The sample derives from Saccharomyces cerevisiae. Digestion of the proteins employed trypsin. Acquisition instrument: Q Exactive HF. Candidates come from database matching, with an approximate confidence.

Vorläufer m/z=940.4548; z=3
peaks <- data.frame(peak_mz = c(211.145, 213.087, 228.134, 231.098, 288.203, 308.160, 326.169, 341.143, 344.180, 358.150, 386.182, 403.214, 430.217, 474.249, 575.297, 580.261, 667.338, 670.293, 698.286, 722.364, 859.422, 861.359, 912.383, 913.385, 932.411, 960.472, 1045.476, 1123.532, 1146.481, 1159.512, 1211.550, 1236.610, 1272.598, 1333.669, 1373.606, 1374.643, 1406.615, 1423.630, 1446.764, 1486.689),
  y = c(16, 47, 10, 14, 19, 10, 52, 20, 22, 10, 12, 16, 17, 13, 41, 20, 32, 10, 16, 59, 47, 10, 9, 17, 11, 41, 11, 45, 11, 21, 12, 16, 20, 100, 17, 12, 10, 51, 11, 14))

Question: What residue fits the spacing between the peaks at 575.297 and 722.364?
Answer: The gap amounts to 147.067; the matching residue is phenylalanine (F) at residue mass 147.068.

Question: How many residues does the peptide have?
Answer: Length: 24 residues.

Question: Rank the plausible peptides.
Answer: VDPDQYGHYALNLPIYTHFTAPMR 99%

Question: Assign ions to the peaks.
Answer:
403.214 y3+
474.249 y4+
575.297 y5+
722.364 y6+
859.422 y7+
430.217 y7++
960.472 y8+
1123.532 y9+
1236.610 y10+
1333.669 y11+
667.338 y11++
1446.764 y12+
912.383 b8+
1146.481 b10+
1373.606 b12+
1486.689 b13+
386.182 y3-NH3+
211.145 int LP
213.087 int DP
228.134 int LN
341.143 int PDQ
358.150 int YGH
698.286 int PDQYGH

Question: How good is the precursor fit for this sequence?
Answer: The calculated m/z equals 940.4585; accordingly, the error equals -4.0 ppm.

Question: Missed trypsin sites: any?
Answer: Zero.

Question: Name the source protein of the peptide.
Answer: Protein SSD1 (SSD1, P24276), residues 976 to 999.

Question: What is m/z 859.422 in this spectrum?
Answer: The peak at m/z 859.422 is the ion y7+, which here means the last 7 residues (HFTAPMR), charge 1+.